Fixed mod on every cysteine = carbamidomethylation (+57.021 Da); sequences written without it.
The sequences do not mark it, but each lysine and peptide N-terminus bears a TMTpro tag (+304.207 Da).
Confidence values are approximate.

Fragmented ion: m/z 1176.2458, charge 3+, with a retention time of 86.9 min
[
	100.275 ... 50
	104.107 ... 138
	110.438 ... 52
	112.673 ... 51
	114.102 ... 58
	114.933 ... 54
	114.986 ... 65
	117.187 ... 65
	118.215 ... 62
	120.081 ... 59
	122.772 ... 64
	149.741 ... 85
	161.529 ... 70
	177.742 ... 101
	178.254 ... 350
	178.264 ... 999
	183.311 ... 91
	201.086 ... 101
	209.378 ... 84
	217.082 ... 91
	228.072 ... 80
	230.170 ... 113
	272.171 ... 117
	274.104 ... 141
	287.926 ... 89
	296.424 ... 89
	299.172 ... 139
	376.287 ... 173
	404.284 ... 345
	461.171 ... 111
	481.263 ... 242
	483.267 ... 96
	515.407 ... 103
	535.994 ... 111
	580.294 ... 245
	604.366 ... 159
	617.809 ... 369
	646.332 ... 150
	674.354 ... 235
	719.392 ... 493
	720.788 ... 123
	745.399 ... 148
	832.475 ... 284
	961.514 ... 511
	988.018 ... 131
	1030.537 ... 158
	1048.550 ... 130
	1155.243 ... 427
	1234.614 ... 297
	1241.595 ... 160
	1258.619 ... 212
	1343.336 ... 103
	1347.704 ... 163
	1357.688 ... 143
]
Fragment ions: [(272.171, "y2 +PR"), (404.284, "b1 +V"), (604.366, "b3 +AE"), (719.392, "b4 +D"), (832.475, "b5 +L"), (961.514, "b6 +E"), (1048.550, "b7 +S"), (1234.614, "b9 +EG"), (1347.704, "b10 +L"), (483.267, "y5-CH4SO"), (646.332, "y6-CH4SO"), (745.399, "y7-CH4SO"), (1258.619, "y11-CH4SO"), (1357.688, "y12-CH4SO"), (1030.537, "b7-H2O"), (376.287, "a1"), (274.104, "SEG internal"), (299.172, "VQA internal"), (461.171, "MAEE internal")]
Peptide matches:
  VAEDLESEGLMAEEVQAVQQQEVYGAM[Oxidation]PR (0.70)
  VAEDLESEGLM[Oxidation]AEEVQAVQQQEVYGAMPR (0.20)
Protein: Spectrin alpha chain, non-erythrocytic 1 (Sptan1, P16546) | Protein's organism: Mus musculus | Measured neutral mass: 3525.716 Da

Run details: The sample is from Mus musculus. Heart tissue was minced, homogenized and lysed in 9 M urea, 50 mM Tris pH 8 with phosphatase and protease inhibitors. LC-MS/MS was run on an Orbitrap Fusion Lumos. Experimental condition: material: heart. For digestion, trypsin was used. Acquisition details: instrument Orbitrap Fusion Lumos, fragmentation HCD.